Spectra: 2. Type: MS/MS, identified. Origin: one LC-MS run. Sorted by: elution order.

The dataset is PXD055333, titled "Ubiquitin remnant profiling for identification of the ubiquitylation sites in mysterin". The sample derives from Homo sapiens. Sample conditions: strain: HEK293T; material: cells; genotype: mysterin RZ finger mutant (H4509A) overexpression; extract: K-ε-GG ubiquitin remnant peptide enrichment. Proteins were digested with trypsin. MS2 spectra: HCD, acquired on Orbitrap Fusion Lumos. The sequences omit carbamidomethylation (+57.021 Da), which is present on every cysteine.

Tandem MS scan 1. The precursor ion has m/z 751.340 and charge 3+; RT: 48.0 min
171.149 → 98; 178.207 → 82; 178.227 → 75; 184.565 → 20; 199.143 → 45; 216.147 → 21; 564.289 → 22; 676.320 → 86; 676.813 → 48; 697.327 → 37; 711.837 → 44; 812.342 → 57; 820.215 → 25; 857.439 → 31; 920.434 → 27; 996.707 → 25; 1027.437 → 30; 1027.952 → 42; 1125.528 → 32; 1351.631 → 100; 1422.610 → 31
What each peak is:
- y7, 697.327
- y8 +D, 812.342
- y10 +AK(gg), 1125.528
- y12 +PE, 1351.631
- y12++, 676.320
- y13++ +A, 711.837
- y19++, 1027.437
- b2 +VV, 199.143
- a2, 171.149
Suggested sequence: VVTDDDGQAPEAK(gg)DGSSFSGR
How sure: 0.90
Backbone bonds with an ion: 6 of 20
Organism: Homo sapiens

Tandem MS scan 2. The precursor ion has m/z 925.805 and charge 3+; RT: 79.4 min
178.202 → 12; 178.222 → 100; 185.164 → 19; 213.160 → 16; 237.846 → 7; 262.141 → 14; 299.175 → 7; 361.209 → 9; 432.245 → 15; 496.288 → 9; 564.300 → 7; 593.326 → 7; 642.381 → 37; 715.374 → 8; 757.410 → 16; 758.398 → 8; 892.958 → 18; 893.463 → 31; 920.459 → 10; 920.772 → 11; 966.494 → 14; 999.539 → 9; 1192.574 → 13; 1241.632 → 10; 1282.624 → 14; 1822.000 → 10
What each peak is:
- y2 +DK, 262.141
- y3 +V, 361.209
- y4 +A, 432.245
- y6 +PL, 642.381
- y7 +D, 757.410
- y8 +K(gg), 999.539
- y9++ +Q, 564.300
- y10 +N, 1241.632
- y15++, 892.958
- y16++ +F, 966.494
- b2 +VL, 213.160
- b5 +MEK(gg), 715.374
- a2, 185.164
- y15++ iso1, 893.463
Suggested sequence: VLMEK(gg)EFPGFLENQK(gg)DPLAVDK
How sure: 0.90
Backbone bonds with an ion: 12 of 21
Organism: Homo sapiens